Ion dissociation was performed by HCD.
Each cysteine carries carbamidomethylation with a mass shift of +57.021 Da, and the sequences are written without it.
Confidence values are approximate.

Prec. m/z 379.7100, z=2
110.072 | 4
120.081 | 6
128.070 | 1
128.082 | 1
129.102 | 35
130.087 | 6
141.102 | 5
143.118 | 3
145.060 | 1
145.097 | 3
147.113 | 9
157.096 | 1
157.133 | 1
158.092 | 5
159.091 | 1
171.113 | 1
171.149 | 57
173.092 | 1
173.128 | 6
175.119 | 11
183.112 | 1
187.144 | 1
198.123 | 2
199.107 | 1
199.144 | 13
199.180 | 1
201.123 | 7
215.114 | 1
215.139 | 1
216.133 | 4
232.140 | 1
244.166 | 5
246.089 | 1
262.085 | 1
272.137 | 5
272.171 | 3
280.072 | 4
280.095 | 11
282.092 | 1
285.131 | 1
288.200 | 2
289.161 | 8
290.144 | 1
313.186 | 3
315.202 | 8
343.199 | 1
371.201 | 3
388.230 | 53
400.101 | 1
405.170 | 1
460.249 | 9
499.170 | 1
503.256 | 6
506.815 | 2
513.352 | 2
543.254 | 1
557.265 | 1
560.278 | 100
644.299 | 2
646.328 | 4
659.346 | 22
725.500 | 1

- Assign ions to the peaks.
  129.10 -> int VG-CO, 157.10 -> int VG, 158.09 -> y1-NH3, 171.15 -> a2, 175.12 -> y1, 199.14 -> b2, 215.11 -> y2-NH3, 232.14 -> y2, 272.14 -> y3-NH3, 289.16 -> y3, 371.20 -> prec-NH3 2+, 388.23 -> y4, 503.26 -> y5, 543.25 -> y6-NH3, 560.28 -> y6, 659.35 -> y7

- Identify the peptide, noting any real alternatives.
  VVGDVGGR
Confidence: almost certain, 99%